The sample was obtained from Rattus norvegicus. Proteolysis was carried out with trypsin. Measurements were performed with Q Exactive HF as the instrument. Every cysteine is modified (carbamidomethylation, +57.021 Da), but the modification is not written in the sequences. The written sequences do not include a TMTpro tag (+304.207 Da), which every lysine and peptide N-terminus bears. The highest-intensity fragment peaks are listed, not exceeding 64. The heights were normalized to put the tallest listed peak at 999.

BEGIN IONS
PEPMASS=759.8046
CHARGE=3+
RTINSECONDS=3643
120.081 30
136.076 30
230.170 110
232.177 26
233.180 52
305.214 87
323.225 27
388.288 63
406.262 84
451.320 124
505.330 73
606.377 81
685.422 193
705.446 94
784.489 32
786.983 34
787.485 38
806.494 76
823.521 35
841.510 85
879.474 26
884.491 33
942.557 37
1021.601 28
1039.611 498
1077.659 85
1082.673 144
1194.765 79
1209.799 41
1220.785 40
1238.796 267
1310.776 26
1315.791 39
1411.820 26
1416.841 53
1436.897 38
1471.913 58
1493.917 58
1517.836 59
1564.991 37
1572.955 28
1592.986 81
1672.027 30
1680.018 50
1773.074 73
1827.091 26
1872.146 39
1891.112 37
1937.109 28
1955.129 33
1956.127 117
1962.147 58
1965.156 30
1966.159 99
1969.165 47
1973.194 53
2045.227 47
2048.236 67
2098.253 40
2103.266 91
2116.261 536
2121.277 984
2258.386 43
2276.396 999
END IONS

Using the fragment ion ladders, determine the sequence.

Given a precursor m/z of 759.8046 and a charge of 3+, the neutral mass equals 2276.392 Da.

y ions in order from the C-terminus, measured from water plus a proton (19.018):
y1 451.320: +432.302 = K(+304.21)
y3 685.422: +234.102 = maybe A + Y, or F + S, or H + P; order not shown
y4 784.489: +99.067 = V
y5 841.510: +57.021 = G
y6 942.557: +101.047 = T
y7 1039.611: +97.054 = P
y8 1471.913: +432.302 = K(+304.21)
y9 1572.955: +101.042 = T
y10 1672.027: +99.072 = V
y11 1773.074: +101.047 = T
y12 1872.146: +99.072 = V
Subtract the last y ion from the whole peptide (MH+): 405.25 = T with the terminal +304.21

b series, N-terminal end first, starting from the mass of a proton (1.007):
b1 406.262: +405.255 = T with the terminal +304.21
b2 505.330: +99.068 = V
b3 606.377: +101.047 = T
b4 705.446: +99.069 = V
b5 806.494: +101.048 = T
b6 1238.796: +432.302 = K(+304.21)
b8 1436.897: +198.101 = maybe P + T; order not shown
b9 1493.917: +57.020 = G
b10 1592.986: +99.069 = V
b11 1680.018: +87.032 = S
b12 1827.091: +147.073 = F
From the end of the b ladder to the whole peptide (MH+, less water): 432.30 = K(+304.21)

The peptide assignment is TVTVTKPTGVSFK, for which the calculated mass is 2276.393 Da.

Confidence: very high, 99%
Marked peaks:
- imm(F), 120.081
- tag ion, 305.214
- b1+, 406.262
- y1+, 451.320
- b2+, 505.330
- b3+, 606.377
- y3+, 685.422
- b4+, 705.446
- y4+, 784.489
- y9++, 786.983
- y9++ 13C, 787.485
- b5+, 806.494
- y5+, 841.510
- y6+, 942.557
- y7-H2O+, 1021.601
- y7+, 1039.611
- b6-H2O+, 1220.785
- b6+, 1238.796
- b8+, 1436.897
- y8+, 1471.913
- b9+, 1493.917
- a10+, 1564.991
- y9+, 1572.955
- b10+, 1592.986
- y10+, 1672.027
- b11+, 1680.018
- y11+, 1773.074
- b12+, 1827.091
- y12+, 1872.146